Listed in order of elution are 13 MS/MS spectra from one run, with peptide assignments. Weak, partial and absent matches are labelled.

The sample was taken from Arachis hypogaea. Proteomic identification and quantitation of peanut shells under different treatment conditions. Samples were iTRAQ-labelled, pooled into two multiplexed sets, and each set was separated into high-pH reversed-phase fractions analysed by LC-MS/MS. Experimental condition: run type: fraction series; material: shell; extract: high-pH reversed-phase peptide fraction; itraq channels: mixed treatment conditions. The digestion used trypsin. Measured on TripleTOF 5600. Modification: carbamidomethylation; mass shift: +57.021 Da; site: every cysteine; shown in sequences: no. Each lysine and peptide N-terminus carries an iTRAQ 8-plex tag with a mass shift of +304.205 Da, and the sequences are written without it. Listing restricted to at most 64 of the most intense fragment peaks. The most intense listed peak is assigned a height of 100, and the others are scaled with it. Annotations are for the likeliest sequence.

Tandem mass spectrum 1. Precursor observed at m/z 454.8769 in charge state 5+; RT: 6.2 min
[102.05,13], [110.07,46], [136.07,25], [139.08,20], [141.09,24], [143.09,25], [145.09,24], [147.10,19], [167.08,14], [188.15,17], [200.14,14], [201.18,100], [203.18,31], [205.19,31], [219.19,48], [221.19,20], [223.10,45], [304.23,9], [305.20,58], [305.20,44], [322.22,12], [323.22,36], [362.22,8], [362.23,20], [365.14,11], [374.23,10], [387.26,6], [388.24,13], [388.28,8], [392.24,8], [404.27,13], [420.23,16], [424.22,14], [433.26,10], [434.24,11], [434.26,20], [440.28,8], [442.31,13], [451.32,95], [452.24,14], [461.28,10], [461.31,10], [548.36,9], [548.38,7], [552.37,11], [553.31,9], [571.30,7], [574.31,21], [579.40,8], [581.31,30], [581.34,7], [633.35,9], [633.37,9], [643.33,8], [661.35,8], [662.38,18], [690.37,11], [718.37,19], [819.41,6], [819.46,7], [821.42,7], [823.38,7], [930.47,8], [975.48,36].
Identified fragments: 451.32 y_1, 442.31 y_2 2+, 434.26 b_1, 581.31 b_2, 718.37 b_3, 424.22 b_4 2+, 975.48 b_5, 690.37 a_3
Proposed peptides:
1) EFHEQPSEVKK (prob. 55%)
2) something else (prob. 45%)

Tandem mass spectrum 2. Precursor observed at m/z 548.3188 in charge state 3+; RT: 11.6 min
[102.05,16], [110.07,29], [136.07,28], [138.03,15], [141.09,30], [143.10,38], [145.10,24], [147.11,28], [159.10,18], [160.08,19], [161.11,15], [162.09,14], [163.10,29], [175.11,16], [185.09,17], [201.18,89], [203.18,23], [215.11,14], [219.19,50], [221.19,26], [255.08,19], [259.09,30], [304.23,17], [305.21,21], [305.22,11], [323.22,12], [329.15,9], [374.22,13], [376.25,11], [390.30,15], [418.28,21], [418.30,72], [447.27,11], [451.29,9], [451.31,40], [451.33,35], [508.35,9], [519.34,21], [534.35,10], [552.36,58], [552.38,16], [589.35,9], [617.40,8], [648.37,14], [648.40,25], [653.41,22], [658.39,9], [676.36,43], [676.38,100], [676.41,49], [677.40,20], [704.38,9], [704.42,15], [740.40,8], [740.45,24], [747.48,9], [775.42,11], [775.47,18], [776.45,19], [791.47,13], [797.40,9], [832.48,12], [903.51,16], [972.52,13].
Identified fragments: 451.31 y_1, 552.36 y_2, 653.41 y_3, 740.45 y_4, 418.30 b_1, 676.38 b_3, 903.51 b_5, 534.35 y_2-H2O, 972.52 b_6-H2O, 390.30 a_1, 519.34 a_2, 648.40 a_3
Proposed peptides:
1) IEEVQSTTK (prob. 85%)
2) something else (prob. 15%)
Molecular formula: C57[13C]14H123N17[15N]2O24
Error: -3.2 ppm
Cleavages seen: 6 of 8
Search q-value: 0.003
Order not shown by the fragments: V4-Q5

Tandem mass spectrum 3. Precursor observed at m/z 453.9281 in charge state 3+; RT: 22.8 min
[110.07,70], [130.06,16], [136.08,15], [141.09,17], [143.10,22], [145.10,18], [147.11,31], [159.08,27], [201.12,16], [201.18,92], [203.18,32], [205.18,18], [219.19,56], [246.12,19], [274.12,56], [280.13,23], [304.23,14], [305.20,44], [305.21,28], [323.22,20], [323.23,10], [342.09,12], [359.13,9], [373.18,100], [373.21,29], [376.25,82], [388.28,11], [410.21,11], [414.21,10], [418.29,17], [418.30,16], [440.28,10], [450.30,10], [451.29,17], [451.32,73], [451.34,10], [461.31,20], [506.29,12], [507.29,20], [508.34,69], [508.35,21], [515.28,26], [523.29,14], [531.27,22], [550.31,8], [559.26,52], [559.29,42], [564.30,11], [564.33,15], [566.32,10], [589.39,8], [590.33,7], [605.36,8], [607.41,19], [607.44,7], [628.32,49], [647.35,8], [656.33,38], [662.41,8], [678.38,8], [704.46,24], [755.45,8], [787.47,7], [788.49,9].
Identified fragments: none
Proposed peptides: unidentified

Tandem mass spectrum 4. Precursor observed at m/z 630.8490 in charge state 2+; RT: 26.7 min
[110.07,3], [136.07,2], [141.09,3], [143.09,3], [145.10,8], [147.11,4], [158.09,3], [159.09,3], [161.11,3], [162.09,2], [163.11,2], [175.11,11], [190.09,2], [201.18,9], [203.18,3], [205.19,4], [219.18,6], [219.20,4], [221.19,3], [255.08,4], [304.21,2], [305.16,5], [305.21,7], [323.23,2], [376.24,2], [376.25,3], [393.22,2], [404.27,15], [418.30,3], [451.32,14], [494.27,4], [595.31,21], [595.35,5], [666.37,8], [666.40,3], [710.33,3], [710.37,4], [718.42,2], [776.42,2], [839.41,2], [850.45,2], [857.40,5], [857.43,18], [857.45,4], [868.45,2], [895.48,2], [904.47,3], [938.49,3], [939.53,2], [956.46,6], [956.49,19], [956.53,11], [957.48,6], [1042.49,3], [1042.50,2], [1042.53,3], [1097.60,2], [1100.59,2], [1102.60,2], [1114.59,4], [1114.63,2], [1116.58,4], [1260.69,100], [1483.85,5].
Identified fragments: 175.11 y_1, 393.22 y_3, 494.27 y_4, 595.31 y_5, 710.33 y_6, 857.43 y_7, 404.27 b_1, 666.37 b_3, 158.09 y_1-NH3, 305.16 y_2-NH3, 839.41 y_7-H2O, 850.45 b_5-H2O, 305.21 cleaved tag
Proposed peptides:
1) VFDTTAFR (prob. 50%)
2) something else (prob. 50%)

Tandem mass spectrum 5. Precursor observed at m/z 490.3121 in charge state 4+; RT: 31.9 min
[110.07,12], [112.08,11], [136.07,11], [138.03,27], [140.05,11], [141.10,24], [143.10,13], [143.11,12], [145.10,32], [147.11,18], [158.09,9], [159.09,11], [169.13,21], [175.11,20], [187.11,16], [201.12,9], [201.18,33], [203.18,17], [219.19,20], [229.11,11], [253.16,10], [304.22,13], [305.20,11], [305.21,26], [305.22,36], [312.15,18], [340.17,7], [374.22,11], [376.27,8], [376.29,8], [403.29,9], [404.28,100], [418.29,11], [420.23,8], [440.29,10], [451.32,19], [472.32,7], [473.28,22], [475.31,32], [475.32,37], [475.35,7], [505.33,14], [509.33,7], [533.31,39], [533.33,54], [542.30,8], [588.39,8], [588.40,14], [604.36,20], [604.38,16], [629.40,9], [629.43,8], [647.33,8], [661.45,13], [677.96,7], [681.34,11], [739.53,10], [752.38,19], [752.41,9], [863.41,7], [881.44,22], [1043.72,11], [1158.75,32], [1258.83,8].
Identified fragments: 451.32 y_1, 661.45 y_3, 1043.72 y_6, 1158.75 y_7, 404.28 b_1, 533.33 b_2, 604.36 b_3, 376.29 a_1, 505.33 a_2, 312.15 int PVD
Proposed peptides:
1) VEAPVDLLRPIK (prob. 85%)
2) something else (prob. 15%)
Molecular formula: C76[13C]14H156N22[15N]2O23
Error: +0.4 ppm
Cleavages seen: 7 of 11
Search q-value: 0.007
Order not shown by the fragments: P4-V5, L7-R9, P10-I11

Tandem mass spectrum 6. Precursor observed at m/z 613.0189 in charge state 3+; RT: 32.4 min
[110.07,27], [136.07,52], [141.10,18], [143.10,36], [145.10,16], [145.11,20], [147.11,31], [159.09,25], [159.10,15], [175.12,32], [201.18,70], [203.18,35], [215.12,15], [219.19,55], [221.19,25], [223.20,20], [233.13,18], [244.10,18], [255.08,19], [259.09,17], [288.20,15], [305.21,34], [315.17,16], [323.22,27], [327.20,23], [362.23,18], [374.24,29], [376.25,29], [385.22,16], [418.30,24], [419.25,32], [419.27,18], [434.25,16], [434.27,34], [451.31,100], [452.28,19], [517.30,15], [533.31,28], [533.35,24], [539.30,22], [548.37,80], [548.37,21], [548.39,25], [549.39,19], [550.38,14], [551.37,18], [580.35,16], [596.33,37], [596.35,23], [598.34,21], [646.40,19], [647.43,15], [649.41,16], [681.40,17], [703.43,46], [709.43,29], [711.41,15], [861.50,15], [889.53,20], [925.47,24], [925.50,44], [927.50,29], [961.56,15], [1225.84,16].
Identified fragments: none
Proposed peptides: none found

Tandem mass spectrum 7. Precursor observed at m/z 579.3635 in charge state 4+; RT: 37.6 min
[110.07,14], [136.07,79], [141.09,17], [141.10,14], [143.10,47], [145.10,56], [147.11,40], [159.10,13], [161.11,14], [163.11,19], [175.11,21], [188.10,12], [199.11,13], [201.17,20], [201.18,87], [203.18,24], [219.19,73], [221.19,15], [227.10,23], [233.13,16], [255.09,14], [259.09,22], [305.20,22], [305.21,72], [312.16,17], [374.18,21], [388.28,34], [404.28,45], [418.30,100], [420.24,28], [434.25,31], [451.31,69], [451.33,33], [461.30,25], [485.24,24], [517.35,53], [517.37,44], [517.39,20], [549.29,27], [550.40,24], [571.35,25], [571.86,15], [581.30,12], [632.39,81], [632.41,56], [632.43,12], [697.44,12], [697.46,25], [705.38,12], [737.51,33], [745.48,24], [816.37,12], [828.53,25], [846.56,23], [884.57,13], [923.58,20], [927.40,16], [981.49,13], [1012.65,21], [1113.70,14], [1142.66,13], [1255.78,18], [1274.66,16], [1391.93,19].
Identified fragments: 451.31 y_1, 550.40 y_2, 697.46 y_3, 418.30 b_1, 517.37 b_2, 632.39 b_3, 745.48 b_4, 1391.93 b_7, 828.53 b_5-H2O, 923.58 b_11-H2O 2+, 374.18 int PEF
Proposed peptides:
1) LVDLTLKPEFVK (prob. 90%)
Molecular formula: C88[13C]21H184N23[15N]3O27
Error: -8.2 ppm
Cleavages seen: 8 of 11
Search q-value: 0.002
Order not shown by the fragments: T5-K7, P8-E9

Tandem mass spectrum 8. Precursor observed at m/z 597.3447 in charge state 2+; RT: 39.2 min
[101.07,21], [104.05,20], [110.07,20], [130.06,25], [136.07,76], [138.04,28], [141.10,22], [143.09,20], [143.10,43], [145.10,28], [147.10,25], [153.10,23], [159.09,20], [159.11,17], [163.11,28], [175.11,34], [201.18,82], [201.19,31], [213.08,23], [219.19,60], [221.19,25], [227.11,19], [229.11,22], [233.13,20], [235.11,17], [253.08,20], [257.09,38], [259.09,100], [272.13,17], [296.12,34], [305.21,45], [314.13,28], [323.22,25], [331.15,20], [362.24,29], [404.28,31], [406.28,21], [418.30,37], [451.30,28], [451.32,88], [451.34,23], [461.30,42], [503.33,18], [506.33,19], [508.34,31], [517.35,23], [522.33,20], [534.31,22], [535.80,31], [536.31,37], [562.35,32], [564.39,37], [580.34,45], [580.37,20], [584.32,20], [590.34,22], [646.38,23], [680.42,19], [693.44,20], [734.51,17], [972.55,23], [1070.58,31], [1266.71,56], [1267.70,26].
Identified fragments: none
Proposed peptides: none found

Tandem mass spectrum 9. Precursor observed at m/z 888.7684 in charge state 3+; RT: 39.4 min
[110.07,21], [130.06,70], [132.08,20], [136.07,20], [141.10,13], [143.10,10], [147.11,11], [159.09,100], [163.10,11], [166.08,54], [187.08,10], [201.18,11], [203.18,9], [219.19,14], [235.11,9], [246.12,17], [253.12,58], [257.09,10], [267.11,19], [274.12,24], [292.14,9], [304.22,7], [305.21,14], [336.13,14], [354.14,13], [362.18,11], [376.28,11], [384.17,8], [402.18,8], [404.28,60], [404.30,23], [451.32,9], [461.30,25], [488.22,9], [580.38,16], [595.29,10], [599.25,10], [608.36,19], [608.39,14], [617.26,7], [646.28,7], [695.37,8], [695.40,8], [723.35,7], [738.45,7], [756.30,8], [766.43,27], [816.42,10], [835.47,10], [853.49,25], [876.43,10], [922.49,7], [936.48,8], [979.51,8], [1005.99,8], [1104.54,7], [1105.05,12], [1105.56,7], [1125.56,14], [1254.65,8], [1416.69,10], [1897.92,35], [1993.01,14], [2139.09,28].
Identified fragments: none
Proposed peptides: unidentified

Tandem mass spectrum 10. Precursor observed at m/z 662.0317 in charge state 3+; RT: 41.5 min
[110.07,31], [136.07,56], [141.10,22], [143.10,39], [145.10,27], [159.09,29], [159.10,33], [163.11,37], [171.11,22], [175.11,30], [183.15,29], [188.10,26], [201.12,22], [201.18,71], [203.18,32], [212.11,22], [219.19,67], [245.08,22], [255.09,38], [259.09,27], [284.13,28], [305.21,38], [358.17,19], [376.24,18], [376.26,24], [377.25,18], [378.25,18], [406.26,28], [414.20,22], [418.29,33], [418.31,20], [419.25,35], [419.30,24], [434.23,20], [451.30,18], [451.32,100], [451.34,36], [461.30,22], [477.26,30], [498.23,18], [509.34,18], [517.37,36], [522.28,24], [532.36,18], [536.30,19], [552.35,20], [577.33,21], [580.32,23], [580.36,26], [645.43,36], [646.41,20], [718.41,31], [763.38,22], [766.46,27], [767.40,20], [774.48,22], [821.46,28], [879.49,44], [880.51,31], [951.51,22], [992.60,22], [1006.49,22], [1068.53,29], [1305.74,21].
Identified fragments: none
Proposed peptides: unassigned

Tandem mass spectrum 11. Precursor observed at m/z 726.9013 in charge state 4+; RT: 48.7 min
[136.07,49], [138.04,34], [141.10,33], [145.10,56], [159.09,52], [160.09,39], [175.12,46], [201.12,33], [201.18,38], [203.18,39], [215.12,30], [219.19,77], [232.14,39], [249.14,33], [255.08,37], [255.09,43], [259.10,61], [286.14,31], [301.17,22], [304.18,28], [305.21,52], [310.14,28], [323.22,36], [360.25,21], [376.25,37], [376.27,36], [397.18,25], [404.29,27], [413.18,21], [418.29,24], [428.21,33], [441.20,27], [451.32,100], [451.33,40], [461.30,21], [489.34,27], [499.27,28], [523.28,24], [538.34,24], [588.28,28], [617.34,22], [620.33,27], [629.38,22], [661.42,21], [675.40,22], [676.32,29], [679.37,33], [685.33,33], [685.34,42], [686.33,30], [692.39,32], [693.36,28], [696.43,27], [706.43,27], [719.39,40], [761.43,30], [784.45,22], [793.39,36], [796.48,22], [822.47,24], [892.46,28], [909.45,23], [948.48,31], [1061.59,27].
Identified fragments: 451.32 y_1, 538.34 y_2, 675.40 y_3, 822.47 y_4, 696.43 y_6 2+, 404.29 b_1, 461.30 b_2
Proposed peptides:
1) VGETLMHLPCAHKFHSK (prob. 45%)
2) something else (prob. 55%)

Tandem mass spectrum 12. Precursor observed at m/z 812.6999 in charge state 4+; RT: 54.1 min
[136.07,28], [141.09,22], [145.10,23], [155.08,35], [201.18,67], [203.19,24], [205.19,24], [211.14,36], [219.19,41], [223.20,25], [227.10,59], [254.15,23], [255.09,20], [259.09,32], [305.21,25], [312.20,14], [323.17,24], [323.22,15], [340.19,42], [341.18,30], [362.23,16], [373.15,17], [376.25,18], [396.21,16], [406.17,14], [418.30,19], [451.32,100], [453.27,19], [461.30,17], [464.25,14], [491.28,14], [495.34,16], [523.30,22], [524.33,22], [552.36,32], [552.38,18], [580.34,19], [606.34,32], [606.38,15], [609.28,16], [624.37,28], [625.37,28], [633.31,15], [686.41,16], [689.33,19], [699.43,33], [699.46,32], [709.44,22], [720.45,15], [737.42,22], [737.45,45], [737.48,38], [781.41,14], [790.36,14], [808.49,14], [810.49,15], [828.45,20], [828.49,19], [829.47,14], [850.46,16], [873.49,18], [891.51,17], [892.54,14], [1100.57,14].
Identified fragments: none
Proposed peptides: no peptide assigned

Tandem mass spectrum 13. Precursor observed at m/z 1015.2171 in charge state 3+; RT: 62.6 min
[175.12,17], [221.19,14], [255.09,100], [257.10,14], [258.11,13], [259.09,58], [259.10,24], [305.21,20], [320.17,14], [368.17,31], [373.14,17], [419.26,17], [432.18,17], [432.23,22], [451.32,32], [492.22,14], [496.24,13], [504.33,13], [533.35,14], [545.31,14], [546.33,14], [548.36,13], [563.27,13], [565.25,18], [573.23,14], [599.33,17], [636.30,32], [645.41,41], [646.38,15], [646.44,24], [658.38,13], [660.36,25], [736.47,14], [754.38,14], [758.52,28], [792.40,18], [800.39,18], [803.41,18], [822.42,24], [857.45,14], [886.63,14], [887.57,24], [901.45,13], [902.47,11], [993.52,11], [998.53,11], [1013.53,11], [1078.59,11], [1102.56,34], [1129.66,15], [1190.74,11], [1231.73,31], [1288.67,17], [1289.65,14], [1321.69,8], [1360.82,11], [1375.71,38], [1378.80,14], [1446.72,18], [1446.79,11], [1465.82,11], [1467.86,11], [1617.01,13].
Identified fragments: none
Proposed peptides: no confident match